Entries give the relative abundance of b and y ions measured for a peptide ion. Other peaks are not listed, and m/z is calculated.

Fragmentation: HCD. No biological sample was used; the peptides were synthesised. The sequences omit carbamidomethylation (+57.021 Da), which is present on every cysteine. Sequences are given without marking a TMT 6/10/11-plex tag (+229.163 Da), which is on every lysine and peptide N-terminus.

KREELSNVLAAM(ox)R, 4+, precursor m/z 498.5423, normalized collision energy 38
    175.119 (23) y1
    289.160 (1) y5++
    294.218 (4) b1++
    322.154 (2) y2
    334.543 (5) b4+++
    393.191 (8) y3
    436.790 (2) b3++
    439.263 (28) b7+++
    464.229 (23) y4
    472.285 (5) b8+++
    501.311 (7) b4++
    557.853 (3) b5++
    577.313 (11) y5
    601.369 (12) b6++
    658.390 (100) b7++
    707.925 (11) b8++
    764.467 (2) b9++
    799.985 (1) b10++

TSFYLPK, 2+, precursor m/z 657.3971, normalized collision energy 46
    331.218 (34) b1
    376.276 (61) y1
    418.250 (59) b2
    473.328 (100) y2
    565.318 (71) b3
    586.413 (9) y3
    728.382 (46) b4
    841.466 (7) b5

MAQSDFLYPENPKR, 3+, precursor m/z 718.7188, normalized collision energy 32
    175.119 (18) y1
    315.218 (9) y3++
    361.211 (27) b1
    372.240 (52) y4++
    432.248 (19) b2
    485.288 (52) y6++
    560.306 (18) b3
    566.819 (29) y7++
    623.361 (8) y8++
    629.430 (9) y3
    647.338 (7) b4
    696.896 (92) y9++
    743.473 (10) y4
    754.409 (4) y10++
    762.365 (100) b5
    797.925 (13) y11++
    861.954 (13) y12++
    872.515 (5) y5
    897.473 (33) y13++
    909.434 (55) b6
    969.568 (74) y6
    990.519 (16) b13++
    1022.518 (47) b7
    1132.631 (20) y7
    1185.581 (20) b8
    1245.715 (5) y8
    1392.784 (3) y9
    1411.677 (5) b10
    1507.811 (1) y10
    1525.719 (1) b11
    1594.843 (2) y11

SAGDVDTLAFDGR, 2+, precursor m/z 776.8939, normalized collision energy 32
    175.119 (8) y1
    232.140 (100) y2
    317.202 (13) b1
    347.167 (5) y3
    388.239 (8) b2
    445.261 (4) b3
    494.236 (3) y4
    560.288 (39) b4
    565.273 (4) y5
    659.356 (7) b5
    678.357 (3) y6
    774.383 (40) b6
    779.405 (39) y7
    875.431 (15) b7
    894.432 (5) y8
    988.515 (10) b8
    993.500 (22) y9
    1059.552 (12) b9
    1108.527 (2) y10
    1165.548 (6) y11
    1206.620 (3) b10
    1236.585 (7) y12
    1321.647 (23) b11
    1378.669 (4) b12

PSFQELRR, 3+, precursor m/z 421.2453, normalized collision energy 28
    166.114 (2) y2++
    175.119 (37) y1
    222.656 (100) y3++
    287.177 (3) y4++
    331.220 (3) y2
    351.206 (5) y5++
    414.255 (29) b2
    424.741 (2) y6++
    444.304 (5) y3
    468.257 (3) y7++
    544.309 (24) b7++
    561.323 (15) b3
    573.347 (4) y4
    689.382 (6) b4
    818.425 (15) b5

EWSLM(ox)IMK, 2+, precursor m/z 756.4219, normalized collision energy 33
    359.213 (100) b1
    376.276 (54) y1
    507.316 (47) y2
    545.292 (38) b2
    577.319 (2) y7++
    620.400 (28) y3
    632.324 (36) b3
    745.408 (38) b4
    767.436 (12) y4
    880.520 (5) y5
    892.444 (11) b5
    967.552 (8) y6
    1005.528 (6) b6
    1136.568 (6) b7
    1153.631 (8) y7

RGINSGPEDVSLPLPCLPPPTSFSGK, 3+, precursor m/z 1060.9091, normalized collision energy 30
    376.276 (3) y1
    433.297 (2) y2
    476.769 (4) y7++
    520.329 (4) y3
    520.788 (1) b8++
    525.295 (25) y8++
    573.821 (91) y9++
    578.301 (17) b9++
    627.836 (5) b10++
    630.363 (4) y10++
    667.398 (3) y4
    671.352 (13) b11++
    727.894 (23) b12++
    754.430 (4) y5
    758.905 (14) y12++
    776.420 (14) b13++
    814.473 (1) b6
    832.962 (36) b14++
    855.477 (2) y6
    863.974 (4) y14++
    881.488 (2) b15++
    920.516 (1) y15++
    952.530 (15) y7
    961.504 (29) b16++
    1018.046 (39) b17++
    1049.583 (34) y8
    1066.572 (5) b18++
    1146.636 (100) y9
    1155.596 (8) b9
    1254.664 (3) b10
    1259.720 (4) y10
    1341.696 (3) b11
    1419.750 (2) y11
    1454.780 (15) b12
    1516.803 (13) y12
    1664.917 (12) b14
    1726.940 (3) y14

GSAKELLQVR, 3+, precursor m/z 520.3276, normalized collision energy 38
    175.119 (63) y1
    274.187 (6) y2
    287.192 (5) b1
    374.224 (5) b2
    401.763 (15) b4++
    445.261 (5) b3
    466.284 (74) b5++
    515.330 (10) y4
    522.826 (100) b6++
    557.861 (4) y7++
    579.368 (80) b7++
    593.379 (5) y8++
    628.414 (15) y5
    636.896 (8) y9++
    643.398 (80) b8++
    692.932 (27) b9++
    757.457 (4) y6

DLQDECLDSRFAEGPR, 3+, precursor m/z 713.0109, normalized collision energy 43
    175.119 (42) y1
    272.172 (10) y2
    329.193 (95) y3
    345.197 (73) b1
    416.725 (3) y7++
    458.281 (30) b2
    460.241 (100) y8++
    517.754 (2) y9++
    529.273 (19) y5
    574.296 (1) y10++
    586.340 (22) b3
    654.312 (4) y11++
    676.341 (25) y6
    701.367 (48) b4
    718.833 (10) y12++
    731.346 (4) b10++
    804.880 (1) b11++
    830.409 (18) b5
    832.442 (2) y7
    840.398 (3) b12++
    896.918 (7) y15++
    904.920 (3) b13++
    919.474 (3) y8
    933.430 (1) b14++
    990.440 (9) b6
    1218.551 (6) b8